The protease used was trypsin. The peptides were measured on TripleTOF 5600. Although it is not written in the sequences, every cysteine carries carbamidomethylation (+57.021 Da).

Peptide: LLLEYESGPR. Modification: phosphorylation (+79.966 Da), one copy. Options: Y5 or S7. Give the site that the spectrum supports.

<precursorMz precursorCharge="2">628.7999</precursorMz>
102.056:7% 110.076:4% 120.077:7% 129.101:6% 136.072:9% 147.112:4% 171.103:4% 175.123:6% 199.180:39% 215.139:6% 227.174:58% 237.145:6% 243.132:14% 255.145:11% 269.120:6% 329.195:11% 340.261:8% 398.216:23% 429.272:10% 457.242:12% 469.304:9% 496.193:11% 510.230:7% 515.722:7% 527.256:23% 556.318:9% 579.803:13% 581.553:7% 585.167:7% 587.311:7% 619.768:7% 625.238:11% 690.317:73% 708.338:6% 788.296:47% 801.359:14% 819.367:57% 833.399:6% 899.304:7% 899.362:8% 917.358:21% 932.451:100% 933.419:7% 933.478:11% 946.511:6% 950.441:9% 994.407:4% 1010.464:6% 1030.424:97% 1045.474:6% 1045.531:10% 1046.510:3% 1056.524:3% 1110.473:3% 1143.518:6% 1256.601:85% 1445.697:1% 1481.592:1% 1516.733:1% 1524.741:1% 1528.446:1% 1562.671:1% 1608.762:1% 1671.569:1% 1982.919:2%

On the basis of y4 at 496.193 and y5 at 625.238, the site that fits is S7, not Y5. The location is S7: LLLEYES(+79.97)GPR.

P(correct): 0.99
Ion assignments:
y8-H3PO4 932.451
y8 1030.424
parent 1256.601
y6-H3PO4 690.317
b2 227.174
y7-H3PO4 819.367
y6 788.296
a2 199.180
y5-H3PO4 527.256
y4-H3PO4 398.216
y7 917.358
parent-H3PO4^2+ 579.803
y3 329.195
y4 496.193
y2-NH3 255.145
y5 625.238
y9-H3PO4 1045.531
b4 469.304
b3 340.261
imm E 102.056
y8^2+ 515.722
y9 1143.518